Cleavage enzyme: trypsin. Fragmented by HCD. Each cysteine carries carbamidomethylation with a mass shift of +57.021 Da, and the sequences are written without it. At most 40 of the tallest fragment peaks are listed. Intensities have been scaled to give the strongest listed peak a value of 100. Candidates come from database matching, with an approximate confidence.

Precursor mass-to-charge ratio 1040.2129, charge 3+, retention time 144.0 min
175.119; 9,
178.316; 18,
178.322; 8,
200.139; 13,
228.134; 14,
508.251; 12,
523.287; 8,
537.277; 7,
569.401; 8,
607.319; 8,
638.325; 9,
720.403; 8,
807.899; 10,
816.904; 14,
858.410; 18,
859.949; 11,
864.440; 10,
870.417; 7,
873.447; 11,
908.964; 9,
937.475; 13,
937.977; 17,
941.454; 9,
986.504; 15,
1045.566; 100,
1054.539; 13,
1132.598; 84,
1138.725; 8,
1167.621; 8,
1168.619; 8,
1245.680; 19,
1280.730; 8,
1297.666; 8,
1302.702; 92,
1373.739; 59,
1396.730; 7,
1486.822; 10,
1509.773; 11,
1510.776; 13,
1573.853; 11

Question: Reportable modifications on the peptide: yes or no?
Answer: Modifications to report: none.

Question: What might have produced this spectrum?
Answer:
1. NLATHTGYKPFSVESLAGLSPEVLVFADR 0.99

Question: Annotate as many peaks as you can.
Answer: 175.119 y1; 200.139 a2; 228.134 b2; 508.251 y4; 523.287 y9++; 537.277 b5; 607.319 y5; 638.325 b6; 720.403 y6; 807.899 b15-H2O++; 816.904 b15++; 858.410 b8; 864.440 b16-H2O++; 873.447 b16++; 908.964 b17++; 937.475 b18++; 937.977 b18++ M+1; 986.504 b9; 1045.566 y9; 1132.598 y10; 1245.680 y11; 1297.666 b25-NH3++; 1302.702 y12; 1373.739 y13; 1486.822 y14; 1573.853 y15